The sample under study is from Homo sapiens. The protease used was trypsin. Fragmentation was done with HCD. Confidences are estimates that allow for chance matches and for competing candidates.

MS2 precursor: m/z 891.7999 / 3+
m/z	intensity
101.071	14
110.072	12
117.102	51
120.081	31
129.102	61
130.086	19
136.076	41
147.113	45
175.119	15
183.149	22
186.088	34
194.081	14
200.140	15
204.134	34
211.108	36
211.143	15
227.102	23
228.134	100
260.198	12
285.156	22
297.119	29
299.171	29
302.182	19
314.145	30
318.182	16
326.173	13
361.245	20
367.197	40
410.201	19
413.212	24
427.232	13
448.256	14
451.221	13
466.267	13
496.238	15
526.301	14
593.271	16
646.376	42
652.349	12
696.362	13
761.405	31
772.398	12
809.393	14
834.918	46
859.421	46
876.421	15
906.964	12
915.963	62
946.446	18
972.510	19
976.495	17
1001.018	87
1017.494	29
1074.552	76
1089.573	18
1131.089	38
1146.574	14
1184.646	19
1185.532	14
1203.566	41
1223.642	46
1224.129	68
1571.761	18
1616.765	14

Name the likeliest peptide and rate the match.
  VQGQLFGILTAAAQEGGRN(deam)DGVETIK | almost certain

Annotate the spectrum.
* 101.071 = immonium Q
* 120.081 = immonium F
* 129.102 = y1-H2O
* 130.086 = y1-NH3
* 147.113 = y1
* 186.088 = int(QG)
* 200.140 = a2
* 211.108 = b2-NH3
* 228.134 = b2
* 260.198 = y2
* 285.156 = b3
* 299.171 = int(GQL)
* 314.145 = int(QGQ)
* 318.182 = int(LFG)
* 361.245 = y3
* 413.212 = b4
* 427.232 = int(QGQL)
* 526.301 = b5
* 646.376 = y6
* 761.405 = y7
* 859.421 = y17++
* 876.421 = y8
* 906.964 = y18-H2O++
* 915.963 = y18++
* 972.510 = y19++
* 1001.018 = y20++
* 1074.552 = y21++
* 1131.089 = y22++
* 1146.574 = y11
* 1223.642 = y24++

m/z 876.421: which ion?
m/z: 876.421 | Ion: y8 | Description: the last 8 residues (NDGVETIK), charge 1+

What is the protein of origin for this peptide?
Mitochondria-eating protein (SPATA18, Q8TC71), residues 50 to 75.